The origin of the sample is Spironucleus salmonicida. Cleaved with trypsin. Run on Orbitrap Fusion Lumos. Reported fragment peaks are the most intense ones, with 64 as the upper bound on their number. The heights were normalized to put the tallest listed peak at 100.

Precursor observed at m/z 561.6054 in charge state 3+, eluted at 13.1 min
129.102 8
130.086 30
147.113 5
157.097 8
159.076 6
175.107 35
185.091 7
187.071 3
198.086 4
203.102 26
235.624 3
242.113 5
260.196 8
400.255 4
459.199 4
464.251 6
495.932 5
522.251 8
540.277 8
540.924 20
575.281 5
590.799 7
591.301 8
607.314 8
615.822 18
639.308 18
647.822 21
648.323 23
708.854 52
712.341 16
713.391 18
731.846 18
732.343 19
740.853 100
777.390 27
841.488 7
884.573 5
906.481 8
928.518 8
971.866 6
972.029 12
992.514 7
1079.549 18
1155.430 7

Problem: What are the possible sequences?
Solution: TTGENTSSKGQQGM[+15.9949]LK (99%)

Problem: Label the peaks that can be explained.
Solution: 147.113: y1; 260.196: y2; 464.251: y4; 777.390: y7; 992.514: y9; 1079.549: y10; 540.277: y10^2; 590.799: y11^2; 647.822: y12^2; 712.341: y13^2; 740.853: y14^2; 203.102: b2; 129.102: y1-H2O; 130.086: y1-NH3; 400.255: y4-CH4SO; 575.281: y5-NH3; 713.391: y7-CH4SO; 841.488: y8-CH4SO; 928.518: y9-CH4SO; 615.822: y12-CH4SO^2; 639.308: y12-NH3^2; 708.854: y14-CH4SO^2; 731.846: y14-H2O^2; 732.343: y14-NH3^2; 185.091: b2-H2O; 242.113: b3-H2O; 175.107: a2; 159.076: internal-TG; 187.071: internal-GE; 591.301: y11^2+i; 648.323: y12^2+i

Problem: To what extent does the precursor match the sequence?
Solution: The deviation from the calculated m/z of 561.6053 is +0.2 ppm.

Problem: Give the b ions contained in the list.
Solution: b2.